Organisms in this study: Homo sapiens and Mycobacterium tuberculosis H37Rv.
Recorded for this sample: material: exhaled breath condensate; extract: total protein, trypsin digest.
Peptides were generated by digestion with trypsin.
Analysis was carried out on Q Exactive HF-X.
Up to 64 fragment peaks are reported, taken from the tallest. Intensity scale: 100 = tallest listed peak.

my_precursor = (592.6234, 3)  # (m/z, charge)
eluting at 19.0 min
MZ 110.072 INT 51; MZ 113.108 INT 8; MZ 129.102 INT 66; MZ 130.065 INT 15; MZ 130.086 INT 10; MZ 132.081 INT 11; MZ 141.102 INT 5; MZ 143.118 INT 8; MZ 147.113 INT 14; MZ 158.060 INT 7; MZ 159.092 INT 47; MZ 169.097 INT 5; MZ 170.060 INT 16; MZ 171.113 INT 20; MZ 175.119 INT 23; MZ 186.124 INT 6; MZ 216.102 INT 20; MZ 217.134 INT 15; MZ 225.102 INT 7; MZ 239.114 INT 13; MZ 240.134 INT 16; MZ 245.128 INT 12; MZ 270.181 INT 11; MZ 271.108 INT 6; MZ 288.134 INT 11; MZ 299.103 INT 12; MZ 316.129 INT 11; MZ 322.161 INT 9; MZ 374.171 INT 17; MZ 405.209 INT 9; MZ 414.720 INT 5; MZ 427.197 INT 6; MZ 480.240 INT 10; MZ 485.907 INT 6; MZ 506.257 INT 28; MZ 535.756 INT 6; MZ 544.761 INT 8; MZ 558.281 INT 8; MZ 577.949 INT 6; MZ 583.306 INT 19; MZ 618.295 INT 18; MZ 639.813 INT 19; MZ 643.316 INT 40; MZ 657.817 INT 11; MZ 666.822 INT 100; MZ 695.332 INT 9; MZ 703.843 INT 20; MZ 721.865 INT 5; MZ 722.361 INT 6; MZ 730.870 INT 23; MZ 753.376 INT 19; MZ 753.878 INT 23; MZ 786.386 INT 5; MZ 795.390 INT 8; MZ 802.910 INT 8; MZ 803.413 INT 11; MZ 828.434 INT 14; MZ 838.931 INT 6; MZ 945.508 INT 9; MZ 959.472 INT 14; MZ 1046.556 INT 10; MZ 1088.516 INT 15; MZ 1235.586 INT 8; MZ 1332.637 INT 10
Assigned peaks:
- y1+, 175.12
- y3+, 405.21
- y4+, 506.26
- y5+, 643.32
- y5++, 322.16
- y6+, 828.43
- y6++, 414.72
- y7+, 959.47
- y7++, 480.24
- y8+, 1088.52
- y8++, 544.76
- y9+, 1235.59
- y9++, 618.30
- y10+, 1332.64
- y10++, 666.82
- y11++, 730.87
- y12++, 795.39
- b2+, 316.13
- y8-H2O++, 535.76
- y10-H2O++, 657.82
- y11-H2O++, 721.87
- y11-NH3++, 722.36
- y12-H2O++, 786.39
- b3-NH3+, 427.20
- a2+, 288.13
- int PF-CO, 217.13
- int HT, 239.11
- int PF, 245.13
- int PFE, 374.17
- imm(H), 110.07
- imm(W), 159.09
Best hit: WEKPFEMK(+57.02)HTTER [90%]
PTMs: carbamidomethylation on K8; Molecular formula: C79H118N22O23S; Monoisotopic mass: 1774.8461 Da; Error: +1.3 ppm; Bond coverage: 11 of 12; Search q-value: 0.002; Source protein: Alpha-1-antiproteinase (SERPINA1, P34955); Protein positions: 216-228; Taxon: Bos taurus; Order not fixed by the main ion series: T11-E12